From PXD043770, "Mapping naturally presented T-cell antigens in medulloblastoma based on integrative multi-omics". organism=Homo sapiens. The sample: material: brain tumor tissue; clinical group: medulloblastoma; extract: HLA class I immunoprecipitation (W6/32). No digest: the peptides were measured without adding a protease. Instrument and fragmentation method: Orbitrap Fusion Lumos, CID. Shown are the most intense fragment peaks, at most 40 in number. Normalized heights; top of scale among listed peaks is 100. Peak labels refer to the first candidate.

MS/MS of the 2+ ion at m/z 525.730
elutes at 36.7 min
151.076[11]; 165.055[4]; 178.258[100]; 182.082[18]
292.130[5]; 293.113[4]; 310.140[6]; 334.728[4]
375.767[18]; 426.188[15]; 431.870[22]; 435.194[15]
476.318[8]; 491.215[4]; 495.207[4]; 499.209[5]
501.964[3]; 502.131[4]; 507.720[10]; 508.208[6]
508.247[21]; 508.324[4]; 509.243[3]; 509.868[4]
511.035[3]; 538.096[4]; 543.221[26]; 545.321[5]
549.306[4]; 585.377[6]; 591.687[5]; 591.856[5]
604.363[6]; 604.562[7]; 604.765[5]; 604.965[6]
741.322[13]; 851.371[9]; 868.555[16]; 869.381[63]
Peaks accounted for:
182.082: y(1)
292.130: y(2)-H2O
293.113: y(2)-NH3
310.140: y(2)
426.188: b(7)-H2O^2+
435.194: b(7)^2+
491.215: y(4)-NH3
543.221: b(4)
741.322: b(6)
851.371: b(7)-H2O
869.381: b(7)
Candidate: EHFEPTQY
Match probability: 90%
Modifications: none | Chemical formula: C48H63N11O16 | Cleavages seen: 3 of 7 | From protein: Diacylglycerol kinase delta (DGKD, Q16760) | Taxon: Homo sapiens | Neutral mass: 1049.445 Da | Order taken from the database: E1-E4, P5-T6